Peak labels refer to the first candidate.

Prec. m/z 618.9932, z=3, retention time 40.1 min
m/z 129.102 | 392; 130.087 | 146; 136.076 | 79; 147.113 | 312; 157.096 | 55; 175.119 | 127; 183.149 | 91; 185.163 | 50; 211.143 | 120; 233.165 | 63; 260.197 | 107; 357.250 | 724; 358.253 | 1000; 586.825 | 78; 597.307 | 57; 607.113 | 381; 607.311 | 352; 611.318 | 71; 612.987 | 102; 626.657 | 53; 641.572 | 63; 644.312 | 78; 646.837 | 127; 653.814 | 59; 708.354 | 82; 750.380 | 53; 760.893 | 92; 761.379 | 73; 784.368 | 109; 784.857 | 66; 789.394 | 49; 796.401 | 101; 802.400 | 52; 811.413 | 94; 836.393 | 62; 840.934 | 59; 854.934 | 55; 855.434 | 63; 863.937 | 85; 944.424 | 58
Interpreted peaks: {"147.113": "y1 +K", "646.837": "b12++", "760.893": "b14++ +VE", "811.413": "b15++ +T", "854.934": "b16++ +S", "129.102": "y1-H2O", "130.087": "y1-NH3", "644.312": "y11-NH3++", "612.987": "precursor-H2O+++", "855.434": "b16++ isotope"}
Call: (-17.03)-QAILAAQRRGEDVETSK
P(correct): 0.90
Other contenders: none found
Mods: cyclisation to pyroglutamate on the N-terminus
Elemental formula: C77H131N25O28
Monoisotopic mass: 1853.9595 Da
Bonds covered: 4 of 16
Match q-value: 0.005
Species: Mus musculus
Observed mass: 1853.958 Da

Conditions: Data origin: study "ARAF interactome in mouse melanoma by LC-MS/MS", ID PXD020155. The origin of the sample is Mus musculus. Sample details: strain: NRAS-mutated mouse melanoma cells; material: cultured melanoma cells; medium: HAM F-12 with 10% fetal bovine serum; extract: anti-ARAF immunoprecipitation, on-bead tryptic digest. The protease used was trypsin. Fragmentation by HCD; spectra measured on Q Exactive HF-X.